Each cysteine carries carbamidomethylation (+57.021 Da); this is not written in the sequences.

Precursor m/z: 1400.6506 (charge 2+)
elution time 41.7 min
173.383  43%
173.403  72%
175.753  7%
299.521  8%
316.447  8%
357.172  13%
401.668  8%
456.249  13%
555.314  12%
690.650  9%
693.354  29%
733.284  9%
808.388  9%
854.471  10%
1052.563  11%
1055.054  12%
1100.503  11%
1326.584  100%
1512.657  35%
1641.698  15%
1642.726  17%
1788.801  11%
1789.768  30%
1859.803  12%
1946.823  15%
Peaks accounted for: b4 at 456.25 | b5 at 555.31 | y7 at 693.35 | y8 at 808.39 | b8 at 854.47 | y10 at 1100.50 | y12 at 1326.58 | y13 at 1512.66 | y14 at 1641.70 | y15 at 1788.80 | y16 at 1859.80 | y17 at 1946.82
Peptide: VLDQVLGESAFEWPEYEDGSSVSTR, 0.90
Modifications: none | Formula: C123H182N30O45 | Mass error: -0.3 ppm | Intensity explained: 52% | Bonds covered: 11 of 24 | Protein: Transketolase (tkt1, A0A0D8FXP6) | Location: 339-363 | Precursor neutral mass: 2799.287 Da | Stretches of unproven order: V1-Q4, L6-E8, P14-E15, Y16-E17, G19-R25

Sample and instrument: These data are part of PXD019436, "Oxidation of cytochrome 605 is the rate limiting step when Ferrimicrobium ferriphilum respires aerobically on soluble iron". Species: Ferrimicrobium acidiphilum DSM 19497. The sample: run type: fraction series; strain: DSM 19497; material: cells; fraction: basic reverse phase fraction 11. The proteins were cleaved with trypsin. These are HCD spectra acquired on Orbitrap Fusion.